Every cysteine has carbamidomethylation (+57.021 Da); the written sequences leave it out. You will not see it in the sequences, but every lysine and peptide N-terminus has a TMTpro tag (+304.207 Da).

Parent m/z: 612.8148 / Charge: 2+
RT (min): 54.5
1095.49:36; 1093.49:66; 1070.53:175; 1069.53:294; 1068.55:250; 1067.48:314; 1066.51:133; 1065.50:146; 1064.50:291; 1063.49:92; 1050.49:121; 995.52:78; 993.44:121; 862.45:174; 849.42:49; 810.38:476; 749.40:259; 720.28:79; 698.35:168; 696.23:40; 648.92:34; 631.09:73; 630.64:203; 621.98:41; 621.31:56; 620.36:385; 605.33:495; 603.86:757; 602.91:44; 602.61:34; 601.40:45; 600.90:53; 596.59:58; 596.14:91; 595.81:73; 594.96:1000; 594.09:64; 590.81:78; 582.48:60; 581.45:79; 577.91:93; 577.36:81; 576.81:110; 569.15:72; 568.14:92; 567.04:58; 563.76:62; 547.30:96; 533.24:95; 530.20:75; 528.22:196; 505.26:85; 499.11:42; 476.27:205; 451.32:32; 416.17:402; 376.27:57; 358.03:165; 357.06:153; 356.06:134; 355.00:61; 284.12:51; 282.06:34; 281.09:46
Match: AEDELMGR
Probability correct: 99%
Calculated mass: 1223.6141 Da | Mass error: +0.8 ppm | Protein: Aromatic amino acid aminotransferase (pat, A0A291QBL9) | Location: 268-275 | Taxon: Streptomyces formicae | Measured neutral mass: 1223.615 Da | Residues whose order the peaks leave open: none
Assignments: b1 at 376.27 | y7-18(2+) at 416.17 | y4 at 476.27 | b2 at 505.26 | precursor-18(2+) at 603.86 | y5 at 605.33 | b3 at 620.36 | b3 13C at 621.31 | y6 at 720.28 | b4 at 749.40 | y7 at 849.42 | b5 at 862.45 | b6 at 993.44 | b7 at 1050.49

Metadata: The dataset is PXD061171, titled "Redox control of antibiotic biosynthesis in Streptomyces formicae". The sample was taken from Streptomyces formicae. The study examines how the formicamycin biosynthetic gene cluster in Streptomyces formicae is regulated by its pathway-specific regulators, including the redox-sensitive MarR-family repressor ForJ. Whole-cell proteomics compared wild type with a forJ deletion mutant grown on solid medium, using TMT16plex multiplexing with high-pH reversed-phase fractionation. Sample conditions: material: whole-cell biomass; medium: SFM agar; time: 5 days growth. The protease used was trypsin. Note that the data were acquired on Orbitrap Eclipse with CID fragmentation. Low-resolution MS/MS; allow 0.5 m/z on fragment masses.